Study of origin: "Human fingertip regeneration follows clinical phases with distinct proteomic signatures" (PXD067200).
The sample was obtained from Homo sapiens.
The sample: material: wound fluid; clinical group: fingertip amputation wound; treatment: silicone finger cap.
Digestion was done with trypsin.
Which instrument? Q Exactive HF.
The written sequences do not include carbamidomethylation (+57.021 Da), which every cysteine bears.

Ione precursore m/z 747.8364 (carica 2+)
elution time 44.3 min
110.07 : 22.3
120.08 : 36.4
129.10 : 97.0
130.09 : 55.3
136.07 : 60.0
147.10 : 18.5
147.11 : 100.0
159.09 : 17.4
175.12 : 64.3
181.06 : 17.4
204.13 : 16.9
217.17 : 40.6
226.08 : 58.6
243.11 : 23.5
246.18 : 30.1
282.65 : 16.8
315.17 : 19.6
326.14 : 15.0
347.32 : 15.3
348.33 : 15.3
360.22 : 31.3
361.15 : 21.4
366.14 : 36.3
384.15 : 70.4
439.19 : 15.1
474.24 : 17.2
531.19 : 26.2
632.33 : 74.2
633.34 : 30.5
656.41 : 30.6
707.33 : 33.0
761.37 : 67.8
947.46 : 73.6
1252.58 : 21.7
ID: QNTGM(+15.99)WESNANVK
Assignment confidence: firm, 99%
Next best: none found
Mods: oxidation on M5
Precursor mass error: +0.9 ppm
Intensity explained: 60%
Bonds covered: 7 of 12
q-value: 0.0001
Source protein: Integrin alpha-M (ITGAM, P11215)
Location: 437-449
Taxon: Homo sapiens
Measured neutral mass: 1493.658 Da
Order not fixed by the main ion series: Q1-N2, T3-M5, S8-A10
Assigned peaks:
y1: 147.11
y2: 246.18
y3: 360.22
y6: 632.33
y7: 761.37
y8: 947.46
y8^2: 474.24
y11: 1252.58
b2: 243.11
y1-18: 129.10
y1-17: 130.09
b2-17: 226.08
b3-18: 326.14
b4-17: 384.15
b5-17: 531.19
W immonium: 159.09